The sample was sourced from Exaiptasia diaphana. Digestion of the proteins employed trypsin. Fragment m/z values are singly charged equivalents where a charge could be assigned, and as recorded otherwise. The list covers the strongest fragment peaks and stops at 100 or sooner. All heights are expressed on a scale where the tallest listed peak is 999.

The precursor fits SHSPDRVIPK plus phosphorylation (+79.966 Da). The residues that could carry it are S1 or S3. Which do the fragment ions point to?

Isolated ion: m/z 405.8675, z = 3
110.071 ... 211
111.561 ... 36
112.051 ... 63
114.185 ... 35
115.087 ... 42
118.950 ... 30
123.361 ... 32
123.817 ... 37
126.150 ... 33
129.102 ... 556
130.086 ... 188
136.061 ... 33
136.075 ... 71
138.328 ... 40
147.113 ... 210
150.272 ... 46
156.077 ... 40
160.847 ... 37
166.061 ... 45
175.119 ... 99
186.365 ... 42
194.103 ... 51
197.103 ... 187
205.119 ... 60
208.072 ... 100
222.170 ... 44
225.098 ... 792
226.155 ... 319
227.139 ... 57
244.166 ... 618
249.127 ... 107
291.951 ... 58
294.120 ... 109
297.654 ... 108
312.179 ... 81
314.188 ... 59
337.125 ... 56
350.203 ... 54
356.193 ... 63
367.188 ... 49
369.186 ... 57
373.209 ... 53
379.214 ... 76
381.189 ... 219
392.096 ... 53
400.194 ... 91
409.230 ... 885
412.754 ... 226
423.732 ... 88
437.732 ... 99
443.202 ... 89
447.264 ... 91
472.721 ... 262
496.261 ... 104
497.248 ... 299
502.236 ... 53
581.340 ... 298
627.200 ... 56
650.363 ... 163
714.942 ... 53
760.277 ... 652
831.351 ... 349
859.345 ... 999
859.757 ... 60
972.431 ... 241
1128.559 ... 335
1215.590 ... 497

The site of modification is S3; the peptide is SHS[Phospho]PDRVIPK. On the basis of b2 at 225.098 and y9 at 1128.559, the site that fits is S3, not S1.

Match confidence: firm, 99%
Assigned peaks: Imm-H (110.071); y1-H2O (129.102); y1-NH3 (130.086); y1 (147.113); a2 (197.103); b2 (225.098); y2-H2O (226.155); y2-NH3 (227.139); y2 (244.166); b3-H3PO4 (294.120); int PDR (369.186); prec-H3PO4+++ (373.209); b7-H3PO4++ (381.189); b3 (392.096); prec-NH3+++ (400.194); y7++ (412.754); b8-H3PO4++ (437.732); y8-H3PO4++ (447.264); int PDRVI (581.340); b6 (760.277); a7 (831.351); b7 (859.345); b8 (972.431); y9 (1128.559); prec (1215.590)